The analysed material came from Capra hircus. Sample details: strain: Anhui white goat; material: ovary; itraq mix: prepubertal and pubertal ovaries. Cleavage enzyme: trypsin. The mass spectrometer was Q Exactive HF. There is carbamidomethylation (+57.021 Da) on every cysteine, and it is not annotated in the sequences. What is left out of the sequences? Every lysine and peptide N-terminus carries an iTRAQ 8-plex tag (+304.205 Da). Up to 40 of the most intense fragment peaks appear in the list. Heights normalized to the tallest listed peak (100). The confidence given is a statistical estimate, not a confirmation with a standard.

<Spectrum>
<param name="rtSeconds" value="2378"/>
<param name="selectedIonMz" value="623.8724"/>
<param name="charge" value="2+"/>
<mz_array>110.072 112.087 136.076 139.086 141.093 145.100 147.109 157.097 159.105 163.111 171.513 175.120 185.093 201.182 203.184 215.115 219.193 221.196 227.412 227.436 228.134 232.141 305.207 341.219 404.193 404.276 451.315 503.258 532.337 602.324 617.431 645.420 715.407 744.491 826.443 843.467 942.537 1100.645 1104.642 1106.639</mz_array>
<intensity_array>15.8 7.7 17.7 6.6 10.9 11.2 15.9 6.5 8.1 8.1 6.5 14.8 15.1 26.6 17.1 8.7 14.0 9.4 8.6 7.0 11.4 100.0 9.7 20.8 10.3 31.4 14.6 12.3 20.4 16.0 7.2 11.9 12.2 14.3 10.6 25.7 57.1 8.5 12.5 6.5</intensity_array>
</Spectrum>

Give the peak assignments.
112.087 R-NH3 immonium, 157.097 internal VG, 175.120 y1, 215.115 y2-NH3, 232.141 y2, 341.219 internal QLV, 404.193 y4, 404.276 b1, 503.258 y5, 532.337 b2, 602.324 y6, 617.431 a3, 645.420 b3, 715.407 y7, 744.491 b4, 826.443 y8-NH3, 843.467 y8

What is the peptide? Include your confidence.
VQLVVGDGR [very high, 99%]

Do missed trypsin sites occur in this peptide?
Zero.

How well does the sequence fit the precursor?
The error is -3.6 ppm, given a calculated m/z of 623.8747.

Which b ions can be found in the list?
b1, b2, b3 and b4.

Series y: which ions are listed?
y1, y2, y4, y5, y6, y7 and y8.